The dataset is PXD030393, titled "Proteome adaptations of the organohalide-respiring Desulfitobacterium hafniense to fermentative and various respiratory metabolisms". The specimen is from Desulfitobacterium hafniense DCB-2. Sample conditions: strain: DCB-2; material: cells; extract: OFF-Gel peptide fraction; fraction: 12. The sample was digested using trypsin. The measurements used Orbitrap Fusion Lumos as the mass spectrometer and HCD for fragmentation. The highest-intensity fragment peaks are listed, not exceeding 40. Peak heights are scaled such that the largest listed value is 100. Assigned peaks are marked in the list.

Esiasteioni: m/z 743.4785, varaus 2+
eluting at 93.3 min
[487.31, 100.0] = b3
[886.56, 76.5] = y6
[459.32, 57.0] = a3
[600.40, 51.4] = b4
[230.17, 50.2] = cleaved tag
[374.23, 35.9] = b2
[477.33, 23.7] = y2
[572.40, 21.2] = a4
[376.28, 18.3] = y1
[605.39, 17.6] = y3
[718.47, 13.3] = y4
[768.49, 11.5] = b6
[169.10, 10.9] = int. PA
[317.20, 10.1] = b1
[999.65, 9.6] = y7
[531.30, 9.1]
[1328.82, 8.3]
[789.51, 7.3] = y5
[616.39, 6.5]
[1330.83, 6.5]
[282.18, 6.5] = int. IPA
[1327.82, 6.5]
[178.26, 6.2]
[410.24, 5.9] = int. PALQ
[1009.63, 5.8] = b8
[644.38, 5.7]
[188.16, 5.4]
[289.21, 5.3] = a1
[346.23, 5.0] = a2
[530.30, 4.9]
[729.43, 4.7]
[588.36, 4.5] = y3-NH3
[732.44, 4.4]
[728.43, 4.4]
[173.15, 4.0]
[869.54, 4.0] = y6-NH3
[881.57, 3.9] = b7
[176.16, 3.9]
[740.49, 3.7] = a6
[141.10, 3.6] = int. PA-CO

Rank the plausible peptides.
[TMT6plex]-SGLIPALQTK[TMT6plex]
Estimated confidence: 99%

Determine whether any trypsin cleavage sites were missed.
Missed cleavages: none.

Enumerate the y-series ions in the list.
y1, y2, y3, y4, y5, y6 and y7.

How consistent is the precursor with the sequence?
m/z calculated: 743.4739. Resulting error: +6.2 ppm.

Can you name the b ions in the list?
b1, b2, b3, b4, b6, b7 and b8.